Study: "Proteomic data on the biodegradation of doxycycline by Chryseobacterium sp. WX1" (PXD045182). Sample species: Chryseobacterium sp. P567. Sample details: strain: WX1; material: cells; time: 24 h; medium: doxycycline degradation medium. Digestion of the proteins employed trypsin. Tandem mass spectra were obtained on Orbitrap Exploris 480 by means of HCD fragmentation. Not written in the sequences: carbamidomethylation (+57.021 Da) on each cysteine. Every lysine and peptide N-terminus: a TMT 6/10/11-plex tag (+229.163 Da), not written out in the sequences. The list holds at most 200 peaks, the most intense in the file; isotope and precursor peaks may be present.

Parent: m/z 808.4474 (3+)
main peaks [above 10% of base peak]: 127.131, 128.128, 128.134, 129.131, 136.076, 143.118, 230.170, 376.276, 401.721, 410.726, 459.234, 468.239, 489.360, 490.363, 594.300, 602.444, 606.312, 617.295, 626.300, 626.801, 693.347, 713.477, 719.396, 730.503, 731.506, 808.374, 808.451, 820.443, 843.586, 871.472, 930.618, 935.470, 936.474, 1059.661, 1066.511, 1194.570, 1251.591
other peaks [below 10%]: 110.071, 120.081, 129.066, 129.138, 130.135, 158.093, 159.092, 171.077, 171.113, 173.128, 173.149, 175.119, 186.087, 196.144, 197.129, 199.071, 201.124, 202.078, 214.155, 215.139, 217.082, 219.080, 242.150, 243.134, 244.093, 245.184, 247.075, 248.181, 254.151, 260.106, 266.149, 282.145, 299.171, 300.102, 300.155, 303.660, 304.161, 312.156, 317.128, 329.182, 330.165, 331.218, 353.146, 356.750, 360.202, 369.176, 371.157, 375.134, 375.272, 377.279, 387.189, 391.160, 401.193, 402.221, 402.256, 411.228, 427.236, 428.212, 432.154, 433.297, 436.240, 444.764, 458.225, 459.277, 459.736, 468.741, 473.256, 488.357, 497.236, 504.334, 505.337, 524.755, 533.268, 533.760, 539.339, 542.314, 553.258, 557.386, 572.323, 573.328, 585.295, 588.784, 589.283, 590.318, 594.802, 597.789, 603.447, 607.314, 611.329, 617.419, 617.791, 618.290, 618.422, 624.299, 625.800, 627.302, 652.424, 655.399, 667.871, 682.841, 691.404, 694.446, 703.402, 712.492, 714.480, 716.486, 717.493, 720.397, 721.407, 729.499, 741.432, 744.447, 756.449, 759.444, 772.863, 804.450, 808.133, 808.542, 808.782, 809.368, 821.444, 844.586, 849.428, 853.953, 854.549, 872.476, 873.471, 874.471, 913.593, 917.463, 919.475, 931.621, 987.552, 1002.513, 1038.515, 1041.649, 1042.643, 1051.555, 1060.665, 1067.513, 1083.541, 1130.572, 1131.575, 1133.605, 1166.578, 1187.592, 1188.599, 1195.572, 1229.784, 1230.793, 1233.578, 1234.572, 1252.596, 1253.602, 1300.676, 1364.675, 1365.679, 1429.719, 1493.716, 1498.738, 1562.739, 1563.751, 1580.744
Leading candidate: TAGM(ox)LTDMQGIESIQIIK
How sure: 99%
PTMs: oxidation on M4 | Elemental formula: C99[13C]8H185N23[15N]2O33S2 | Error: -0.6 ppm | Matched intensity: 66% | Backbone bonds with an ion: 17 of 17 | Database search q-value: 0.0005 | Source protein: TonB-dependent siderophore receptor (EU348_12360, A0A411DNI3) | Location: 127-144 | Precursor neutral mass: 2422.320 Da
Annotation: 376.276 y1; 489.360 y2; 245.184 y2 2+; 602.444 y3; 730.503 y4; 843.586 y5; 930.618 y6; 1059.661 y7; 331.218 b1; 402.256 b2; 459.277 b3; 606.312 b4; 719.396 b5; 820.443 b6; 935.470 b7; 1066.511 b8; 1194.570 b9; 1251.591 b10; 1364.675 b11; 1493.716 b12; 1580.744 b13; 712.492 y4-H2O; 713.477 y4-NH3; 913.593 y6-NH3; 1041.649 y7-H2O; 542.314 b4-CH4SO; 655.399 b5-CH4SO; 756.449 b6-CH4SO; 871.472 b7-CH4SO; 917.463 b7-H2O; 1002.513 b8-CH4SO; 1130.572 b9-CH4SO; 1187.592 b10-CH4SO; 1233.578 b10-H2O; 1234.572 b10-NH3; 1300.676 b11-CH4SO; 1429.719 b12-CH4SO; 1562.739 b13-H2O; 691.404 a5; 1038.515 a8; 1166.578 a9; 808.451 parent 3+; 129.066 AG internal; 143.118 GI-CO internal; 158.093 QG-CO internal; 171.113 GI internal; 173.128 SI-CO internal; 186.087 QG internal; 197.129 LT-H2O internal; 199.071 TD-H2O internal; 201.124 SI internal; 214.155 IQ-CO internal; 215.139 LT internal; 217.082 TD internal; 219.080 DM-CO internal; 242.150 IQ internal; 243.134 IE internal; 247.075 DM internal; 260.106 MQ internal; 282.145 GIE-H2O internal; 299.171 QGI internal; 300.155 GIE internal; 312.156 LTD-H2O internal; 317.128 MQG internal; 329.182 SIQ internal; 330.165 LTD internal; 375.134 DMQ internal; 387.189 GIES internal; 428.212 QGIE internal; 432.154 DMQG internal; 458.225 ESIQ internal; 230.170 cleaved tag; 127.131 tag reporter; 128.128 tag reporter; 128.134 tag reporter; 129.131 tag reporter; 129.138 tag reporter; 130.135 tag reporter; 377.279 y1 M+1; 490.363 y2 M+1; 603.447 y3 M+1; 607.314 b4 M+1; 714.480 y4-NH3 M+1; 720.397 b5 M+1; 721.407 b5 M+2; 731.506 y4 M+1; 808.782 parent 3+ M+1; 821.444 b6 M+1; 844.586 y5 M+1; 872.476 b7-CH4SO M+1; 931.621 y6 M+1; 936.474 b7 M+1; 1060.665 y7 M+1; 1067.513 b8 M+1; 1131.575 b9-CH4SO M+1; 1188.599 b10-CH4SO M+1; 1195.572 b9 M+1; 1252.596 b10 M+1; 1253.602 b10 M+2; 1365.679 b11 M+1; 1563.751 b13-H2O M+1